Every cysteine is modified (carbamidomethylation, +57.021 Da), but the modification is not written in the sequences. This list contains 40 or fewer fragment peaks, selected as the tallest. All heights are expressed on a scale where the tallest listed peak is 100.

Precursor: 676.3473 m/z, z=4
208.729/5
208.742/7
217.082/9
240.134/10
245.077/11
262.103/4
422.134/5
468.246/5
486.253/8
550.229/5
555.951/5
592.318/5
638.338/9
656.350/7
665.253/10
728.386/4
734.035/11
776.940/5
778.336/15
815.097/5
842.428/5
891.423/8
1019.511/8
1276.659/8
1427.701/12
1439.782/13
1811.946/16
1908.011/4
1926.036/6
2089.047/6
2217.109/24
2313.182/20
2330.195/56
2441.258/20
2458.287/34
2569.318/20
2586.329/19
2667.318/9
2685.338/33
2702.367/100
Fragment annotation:
217.082  a2
245.077  b2
262.103  y2
422.134  y3
468.246  b4-H2O
486.253  b4
550.229  y4
592.318  b10++
638.338  y10++
665.253  y5
778.336  y6
842.428  b14++
891.423  y7
1019.511  y8
1427.701  b12
1811.946  b15
1908.011  b16-NH3
2089.047  y17
2217.109  y18
2313.182  y19-NH3
2330.195  y19
2441.258  b20
2458.287  y20
2569.318  y21-H2O
2702.367  precursor
Candidate: DEKLQGK(+42.05)INDEDKQKILDKCNE
Match confidence: 75%
Neutral mass: 2701.360 Da

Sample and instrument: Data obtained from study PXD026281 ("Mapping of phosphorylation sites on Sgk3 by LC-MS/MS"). The sample was prepared from Homo sapiens. The study maps phosphorylation sites on recombinant human Sgk3 kinase purified from two expression hosts, insect Sf9 cells and human HEK 293T cells, to check stimulation loop, turn motif and hydrophobic motif phosphorylation. Each purified protein was digested with GluC and analysed by LC-MS/MS. Sample conditions: strain: HEK 293T cells (expression host); material: purified recombinant Sgk3 protein; extract: GluC digest. Enzymatic digestion was performed using Glu-C. Tandem mass spectra were obtained on Q Exactive. Multiply charged fragments may be listed at their singly charged m/z, since the data were charge-deconvoluted.